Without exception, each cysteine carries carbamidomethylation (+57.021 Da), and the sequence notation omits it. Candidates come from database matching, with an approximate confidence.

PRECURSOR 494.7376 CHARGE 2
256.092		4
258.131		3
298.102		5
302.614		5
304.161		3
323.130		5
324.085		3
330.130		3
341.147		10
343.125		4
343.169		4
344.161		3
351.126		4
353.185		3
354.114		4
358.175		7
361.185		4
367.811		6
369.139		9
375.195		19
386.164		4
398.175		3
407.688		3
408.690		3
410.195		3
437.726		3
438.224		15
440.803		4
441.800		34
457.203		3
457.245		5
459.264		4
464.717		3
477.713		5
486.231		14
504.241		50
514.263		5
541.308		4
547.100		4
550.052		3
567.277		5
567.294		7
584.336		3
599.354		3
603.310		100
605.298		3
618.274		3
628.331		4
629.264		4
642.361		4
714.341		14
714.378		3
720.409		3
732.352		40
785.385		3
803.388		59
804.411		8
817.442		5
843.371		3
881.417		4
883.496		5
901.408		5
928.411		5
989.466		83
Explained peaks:
304.161: y2 +ER
375.195: y3 +A
504.241: y4 +E
603.310: y5 +V
732.352: y6 +E
803.388: y7 +A
386.164: b4
358.175: y3-NH3
486.231: y4-H2O
714.341: y6-H2O
785.385: y7-H2O
369.139: b4-NH3
330.130: internal-EAE
Candidate sequences: {"ANAEVEAER": "99%"}
Mods: none | Monoisotopic mass: 987.4621 Da | Mass error: -1.5 ppm | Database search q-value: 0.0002 | From protein: Methyl-accepting chemotaxis protein (CCNA_00348, A0A0H3C535) | Residues: 272-280 | Species: Caulobacter vibrioides | Order not shown by the fragments: A1-N2, E8-R9

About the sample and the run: The sample analysed here came from Caulobacter vibrioides NA1000. Conditions of this sample: strain: NA1000; medium: PYE. Proteins were proteolysed with trypsin. Spectra were acquired on timsTOF Pro.